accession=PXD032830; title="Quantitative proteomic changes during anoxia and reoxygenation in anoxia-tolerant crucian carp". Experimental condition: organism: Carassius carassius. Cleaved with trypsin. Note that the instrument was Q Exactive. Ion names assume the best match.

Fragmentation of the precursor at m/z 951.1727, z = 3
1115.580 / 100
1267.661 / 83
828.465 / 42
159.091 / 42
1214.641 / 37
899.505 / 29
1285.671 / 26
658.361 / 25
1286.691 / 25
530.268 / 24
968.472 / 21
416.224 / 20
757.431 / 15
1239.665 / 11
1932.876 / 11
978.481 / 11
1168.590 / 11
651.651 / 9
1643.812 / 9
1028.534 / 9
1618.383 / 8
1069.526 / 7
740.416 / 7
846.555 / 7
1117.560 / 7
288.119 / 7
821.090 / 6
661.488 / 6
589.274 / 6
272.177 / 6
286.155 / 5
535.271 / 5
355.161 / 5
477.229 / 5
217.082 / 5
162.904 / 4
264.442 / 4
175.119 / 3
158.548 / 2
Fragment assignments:
175.119 → y1 +R
416.224 → y4 +PSG
530.268 → y5 +N
658.361 → y6 +K
757.431 → y7 +V
828.465 → y8 +A
899.505 → y9 +A
1028.534 → y10 +E
1115.580 → y11 +S
1214.641 → y12 +V
1285.671 → y13 +A
968.472 → b9
1069.526 → b10 +T
535.271 → b10^2+
1168.590 → b11 +V
1267.661 → b12 +V
1239.665 → a12
217.082 → DT internal
286.155 → VW internal
288.119 → ADT internal
355.161 → PEQ internal
159.091 → imm. W
Leading candidate: LRTPEQGADTVVWLAVSEAAVKNPSGR
Probability: 99%
Modified residues: none
Elemental formula: C124H203N37O40
Monoisotopic mass: 2850.4988 Da
Error: -0.9 ppm
Explained intensity: 80%
Bond coverage: 15 of 26
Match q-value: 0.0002